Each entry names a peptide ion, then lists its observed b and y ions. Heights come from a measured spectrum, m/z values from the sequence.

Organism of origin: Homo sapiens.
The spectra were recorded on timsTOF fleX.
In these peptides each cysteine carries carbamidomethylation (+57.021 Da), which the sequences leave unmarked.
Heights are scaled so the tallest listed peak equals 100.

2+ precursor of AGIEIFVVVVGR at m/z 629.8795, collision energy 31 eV
775.482 | 100 "y7"
371.193 | 50 "b4"
628.414 | 48 "y6"
529.346 | 30 "y5"
888.567 | 25 "y8"
1017.609 | 24 "y9"
484.277 | 22 "b5"
430.277 | 20 "y4"
730.413 | 18 "b7"
829.482 | 16 "b8"
232.140 | 15 "y2"
331.209 | 13 "y3"
928.550 | 13 "b9"
1187.715 | 12 "y11"
631.345 | 10 "b6"
242.150 | 9 "b3"

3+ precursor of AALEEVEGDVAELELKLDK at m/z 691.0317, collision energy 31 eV
729.888 | 100 "y13++"
843.943 | 89 "y15++"
665.367 | 88 "y12++"
965.007 | 73 "y17++"
908.465 | 63 "y16++"
779.422 | 62 "y14++"
613.319 | 58 "b6"
385.208 | 53 "b4"
503.319 | 45 "y4"
494.290 | 43 "y8++"
514.251 | 42 "b5"
616.403 | 38 "y5"
1272.705 | 35 "y11"
858.529 | 32 "y7"
1058.609 | 31 "y9"
529.808 | 30 "y9++"
742.362 | 27 "b7"
745.445 | 23 "y6"
262.140 | 21 "y2"
1157.678 | 20 "y10"
987.572 | 8 "y8"
1329.726 | 8 "y12"
1458.769 | 8 "y13"

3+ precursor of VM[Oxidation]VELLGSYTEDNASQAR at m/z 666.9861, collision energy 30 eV
706.326 | 100 "y13++"
475.222 | 88 "b4"
646.327 | 79 "y6"
758.412 | 78 "b7"
621.273 | 77 "y11++"
374.215 | 63 "y3"
588.306 | 63 "b5"
761.354 | 63 "y7"
496.226 | 59 "y9++"
991.444 | 57 "y9"
346.180 | 52 "b3"
845.444 | 41 "b8"
1154.507 | 33 "y10"
532.284 | 24 "y5"
950.441 | 20 "y17++"
701.390 | 12 "b6"
890.396 | 10 "y8"
461.247 | 9 "y4"

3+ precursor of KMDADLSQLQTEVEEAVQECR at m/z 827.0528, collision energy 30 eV
675.304 | 100 "y11++"
691.319 | 49 "y5"
560.259 | 47 "y9++"
565.779 | 43 "b10++"
859.401 | 42 "b15++"
592.251 | 41 "y4"
464.192 | 38 "y3"
730.359 | 38 "b13++"
1020.441 | 33 "y8"
894.920 | 33 "b16++"
561.234 | 32 "b5"
674.318 | 31 "b6"
375.170 | 30 "b3"
1073.004 | 29 "b19++"
1008.483 | 28 "b18++"
762.356 | 28 "y6"
1130.551 | 28 "b10"
944.454 | 25 "b17++"
859.904 | 22 "y14++"
891.399 | 22 "y7"
1248.552 | 21 "y10"
335.150 | 17 "y2"
794.880 | 10 "b14++"
1360.641 | 5 "b12"

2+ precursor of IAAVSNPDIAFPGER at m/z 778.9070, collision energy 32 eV
605.304 | 100 "y5"
1001.505 | 98 "y9"
256.166 | 85 "b3"
676.341 | 78 "y6"
355.234 | 76 "b4"
458.236 | 75 "y4"
556.309 | 57 "b6"
1196.631 | 57 "b12"
1372.686 | 56 "y13"
768.389 | 55 "b8"
653.362 | 53 "b7"
881.473 | 49 "b9"
1202.580 | 46 "y11"
952.510 | 38 "b10"
1099.578 | 37 "b11"
1253.652 | 28 "b13"
1301.648 | 22 "y12"
1115.548 | 17 "y10"
361.183 | 11 "y3"
904.452 | 11 "y8"
789.425 | 9 "y7"

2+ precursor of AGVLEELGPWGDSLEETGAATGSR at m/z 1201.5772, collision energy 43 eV
491.257 | 100 "y5"
712.388 | 88 "b7"
420.220 | 76 "y4"
619.316 | 60 "y7"
720.363 | 59 "y8"
978.449 | 57 "y10"
769.409 | 54 "b8"
599.304 | 50 "b6"
1052.541 | 16 "b10"

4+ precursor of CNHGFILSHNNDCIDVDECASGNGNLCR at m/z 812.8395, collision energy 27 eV
948.909 | 100 "b16++"
562.277 | 86 "y4"
1186.478 | 81 "b20++"
899.375 | 77 "b15++"
785.320 | 75 "b13++"
1070.944 | 66 "b18++"
1006.423 | 63 "b17++"
1150.959 | 52 "b19++"
841.862 | 23 "b14++"

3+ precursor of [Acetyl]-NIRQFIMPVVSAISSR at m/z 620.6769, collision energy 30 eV
409.740 | 100 "y8++"
407.732 | 79 "b6++"
915.526 | 72 "y9"
818.473 | 55 "y8"
473.252 | 50 "b7++"
1046.566 | 48 "y10"
719.405 | 40 "y7"
458.267 | 34 "y9++"
1159.650 | 25 "y11"
523.787 | 7 "y10++"
701.373 | 7 "b5"

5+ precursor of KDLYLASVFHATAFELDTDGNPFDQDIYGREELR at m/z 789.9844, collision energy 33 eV
791.430 | 100 "b7"
759.411 | 90 "y6"
904.932 | 85 "y15++"
876.421 | 84 "y14++"
782.912 | 78 "b14++"
847.433 | 77 "b15++"
1012.012 | 76 "b18++"
961.488 | 63 "b17++"
633.361 | 56 "b5"
709.377 | 56 "b13++"
673.859 | 53 "b12++"
697.339 | 51 "y11++"
903.975 | 49 "b16++"
770.873 | 44 "y12++"
1012.969 | 44 "y17++"
890.498 | 41 "b8"
1098.036 | 30 "b20++"
1155.058 | 28 "b21++"
1070.483 | 27 "y18++"
962.445 | 18 "y16++"
819.400 | 12 "y13++"
1191.546 | 12 "y20++"